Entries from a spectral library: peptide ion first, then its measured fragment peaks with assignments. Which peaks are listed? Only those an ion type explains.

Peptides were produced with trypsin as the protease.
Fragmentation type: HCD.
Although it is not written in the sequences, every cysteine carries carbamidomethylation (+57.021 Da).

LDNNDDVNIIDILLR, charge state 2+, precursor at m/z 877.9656
201.12	70	a2
229.12	42	b2
401.29	21	y3
459.15	39	int. DNND
514.38	51	y4
629.40	40	y5
742.49	43	y6
855.57	30	y7
969.61	100	y8
1068.68	30	y9
1183.70	25	y10
Match probability: 90%

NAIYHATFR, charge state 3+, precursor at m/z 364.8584
120.08	85	imm(F)
136.08	50	imm(Y)
158.09	27	a2
169.06	16	b2-17
175.12	44	y1
209.10	10	int. HA
273.14	10	int. YH-28
301.13	40	int. YH
307.17	10	y5-18(2+)
316.17	100	y5(2+)
322.19	19	y2
397.70	50	y6(2+)
423.24	29	y3
494.27	83	y4
631.33	25	y5
794.39	13	y6
Match probability: 99%